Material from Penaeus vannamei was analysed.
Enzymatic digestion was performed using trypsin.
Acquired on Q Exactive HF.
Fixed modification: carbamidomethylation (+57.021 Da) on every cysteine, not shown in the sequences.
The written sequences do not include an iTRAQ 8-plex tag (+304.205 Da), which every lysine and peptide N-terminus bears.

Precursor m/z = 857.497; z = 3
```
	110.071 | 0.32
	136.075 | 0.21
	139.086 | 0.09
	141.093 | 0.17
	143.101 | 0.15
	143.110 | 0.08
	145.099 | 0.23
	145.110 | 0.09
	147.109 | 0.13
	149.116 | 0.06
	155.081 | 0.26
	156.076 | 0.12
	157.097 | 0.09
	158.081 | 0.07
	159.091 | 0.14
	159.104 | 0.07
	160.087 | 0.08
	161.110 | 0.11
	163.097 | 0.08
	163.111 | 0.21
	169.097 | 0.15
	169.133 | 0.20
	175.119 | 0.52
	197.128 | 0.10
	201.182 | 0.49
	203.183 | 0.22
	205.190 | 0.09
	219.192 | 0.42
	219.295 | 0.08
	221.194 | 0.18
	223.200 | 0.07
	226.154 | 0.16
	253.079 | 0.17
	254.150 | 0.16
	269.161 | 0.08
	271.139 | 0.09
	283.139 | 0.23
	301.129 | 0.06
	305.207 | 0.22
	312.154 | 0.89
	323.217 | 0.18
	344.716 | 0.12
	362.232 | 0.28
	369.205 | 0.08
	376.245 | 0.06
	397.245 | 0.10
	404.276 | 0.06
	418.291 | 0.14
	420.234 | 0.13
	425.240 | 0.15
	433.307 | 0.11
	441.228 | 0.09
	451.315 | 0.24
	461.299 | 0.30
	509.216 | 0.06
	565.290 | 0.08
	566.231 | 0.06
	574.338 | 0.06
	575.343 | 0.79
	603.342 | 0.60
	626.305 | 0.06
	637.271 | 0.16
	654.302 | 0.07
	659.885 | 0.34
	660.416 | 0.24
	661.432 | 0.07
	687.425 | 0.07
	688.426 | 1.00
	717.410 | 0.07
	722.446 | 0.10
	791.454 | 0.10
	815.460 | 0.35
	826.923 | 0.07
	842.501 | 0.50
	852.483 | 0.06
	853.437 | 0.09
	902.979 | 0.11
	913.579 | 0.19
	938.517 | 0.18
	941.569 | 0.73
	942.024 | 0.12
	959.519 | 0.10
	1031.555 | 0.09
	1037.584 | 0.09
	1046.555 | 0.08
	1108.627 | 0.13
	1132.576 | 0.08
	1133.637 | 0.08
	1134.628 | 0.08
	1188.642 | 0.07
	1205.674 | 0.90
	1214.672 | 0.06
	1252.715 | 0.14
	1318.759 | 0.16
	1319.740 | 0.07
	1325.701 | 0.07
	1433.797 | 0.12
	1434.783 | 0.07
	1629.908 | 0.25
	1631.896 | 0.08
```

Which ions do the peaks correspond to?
{"175.12": "y1+ +R", "722.45": "y3+ +KD", "938.52": "y5+ +SE", "1037.58": "y6+ +V", "1108.63": "y7+ +A", "1205.67": "y8+ +P", "603.34": "y8++", "1318.76": "y9+ +L", "659.89": "y9++", "1433.80": "y10+ +D", "1629.91": "y12+ +PV", "815.46": "y12++", "942.02": "y15++ +PGV", "362.23": "b1+ +G", "461.30": "b2+ +V", "575.34": "b3+ +N", "688.43": "b4+ +L", "842.50": "b6+ +PG", "941.57": "b7+ +V", "1252.72": "b10+ +PVD", "1188.64": "y8-NH3+", "433.31": "a2+", "913.58": "a7+", "155.08": "int. PG", "157.10": "int. GV", "169.10": "int. PA", "169.13": "int. VP-CO", "197.13": "int. VP", "254.15": "int. PGV", "312.15": "int. PVD", "425.24": "int. PVDL"}

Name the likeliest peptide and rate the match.
GVNLPGVPVDLPAVSEKDR (prob. 99%)

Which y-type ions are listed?
y1, y3, y5, y6, y7, y8, y9, y10, y12 and y15.